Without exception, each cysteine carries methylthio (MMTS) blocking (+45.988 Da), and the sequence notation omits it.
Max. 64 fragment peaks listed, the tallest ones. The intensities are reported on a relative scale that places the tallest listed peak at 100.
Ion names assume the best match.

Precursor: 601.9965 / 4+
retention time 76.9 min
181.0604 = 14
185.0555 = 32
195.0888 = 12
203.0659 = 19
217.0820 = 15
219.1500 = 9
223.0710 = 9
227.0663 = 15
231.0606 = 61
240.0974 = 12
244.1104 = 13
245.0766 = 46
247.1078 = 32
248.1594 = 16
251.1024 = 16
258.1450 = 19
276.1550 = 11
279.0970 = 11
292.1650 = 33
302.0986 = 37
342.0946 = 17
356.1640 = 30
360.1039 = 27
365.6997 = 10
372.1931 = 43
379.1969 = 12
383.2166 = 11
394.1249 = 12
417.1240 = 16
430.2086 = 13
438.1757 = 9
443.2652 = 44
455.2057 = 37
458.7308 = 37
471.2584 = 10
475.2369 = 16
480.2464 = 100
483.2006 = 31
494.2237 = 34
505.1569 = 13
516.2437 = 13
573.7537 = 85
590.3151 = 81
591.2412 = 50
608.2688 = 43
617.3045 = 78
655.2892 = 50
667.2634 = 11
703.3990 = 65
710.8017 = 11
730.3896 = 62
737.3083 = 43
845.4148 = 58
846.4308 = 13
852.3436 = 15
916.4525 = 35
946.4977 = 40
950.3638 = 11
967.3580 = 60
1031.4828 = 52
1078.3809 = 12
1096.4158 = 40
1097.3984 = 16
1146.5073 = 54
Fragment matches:
mz,ion
276.1550,y2 +EK
480.2464,y4 +GF
617.3045,y5 +H
730.3896,y6 +L
365.6997,y6 2+
845.4148,y7 +D
916.4525,y8 +A
458.7308,y8 2+
1031.4828,y9 +D
516.2437,y9 2+
1146.5073,y10 +D
573.7537,y10 2+
655.2892,y11 2+ +Y
292.1650,b2 +KY
379.1969,b3 +S
494.2237,b4 +D
608.2688,b5 +N
737.3083,b6 +E
852.3436,b7 +D
967.3580,b8 +D
1096.4158,b9 +E
258.1450,y2-H2O
710.8017,y12-H2O 2+
591.2412,b5-NH3
1078.3809,b9-H2O
185.0555,internal-SD-H2O
195.0888,internal-HG
203.0659,internal-SD
217.0820,internal-ED-CO
227.0663,internal-ED-H2O
231.0606,internal-DD
245.0766,internal-ED
251.1024,internal-YS
279.0970,internal-YD
302.0986,internal-DDA
342.0946,internal-EDD-H2O
360.1039,internal-EDD
394.1249,internal-YDD
417.1240,internal-DDAD
Top hit: KYSDNEDDEYDDADLHGFEK
ID confidence: firm
Chemical formula: C102H141N25O43; Intensity explained: 69%; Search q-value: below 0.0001; Source protein: Transcriptional activator of sulfur metabolism MET4 (MET4, P32389); Residues: 562-581; Residues whose order the peaks leave open: K1-Y2, G17-F18, E19-K20

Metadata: The material is from Saccharomyces cerevisiae. Conditions of this sample: material: whole cell lysate, affinity pulldown eluate; medium: YPD; time: mid-exponential phase. The peptides result from digestion with trypsin. Acquired on Q Exactive.